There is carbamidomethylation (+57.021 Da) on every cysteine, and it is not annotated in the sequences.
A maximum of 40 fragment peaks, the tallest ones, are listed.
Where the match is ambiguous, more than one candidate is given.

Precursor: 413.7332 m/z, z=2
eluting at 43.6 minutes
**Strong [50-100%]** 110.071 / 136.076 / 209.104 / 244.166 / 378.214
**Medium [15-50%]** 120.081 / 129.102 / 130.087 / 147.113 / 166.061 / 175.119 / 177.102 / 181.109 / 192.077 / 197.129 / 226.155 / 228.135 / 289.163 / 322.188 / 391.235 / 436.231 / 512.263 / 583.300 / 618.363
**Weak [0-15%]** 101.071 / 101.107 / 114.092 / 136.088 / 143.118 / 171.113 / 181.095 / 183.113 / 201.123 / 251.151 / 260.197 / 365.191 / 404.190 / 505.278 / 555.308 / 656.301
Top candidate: AHLNFPK [99%]
Formula: C39H59N11O9
Calculated monoisotopic mass: 825.4497 Da
Mass error: +2.6 ppm
Share of listed intensity explained: 70%
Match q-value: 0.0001
Taxon: Bombyx mori
Order not fixed by the main ion series: none
Fragment annotation:
y1 147.113
y2 244.166
y3 391.235
y4 505.278
y5 618.363
y6++ 378.214
b2 209.104
b3 322.188
b4 436.231
b5 583.300
y1-H2O 129.102
y1-NH3 130.087
y2-H2O 226.155
a2 181.109
a5 555.308
int. LN 228.135
int. HL 251.151
int. HLN 365.191
int. HLNF 512.263
imm K 101.107
imm H 110.071
imm F 120.081

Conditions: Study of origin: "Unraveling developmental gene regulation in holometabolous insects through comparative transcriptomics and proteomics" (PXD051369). Organism(s): Bombyx mori. Digest: trypsin. Measured on Orbitrap Exploris 480 (HCD).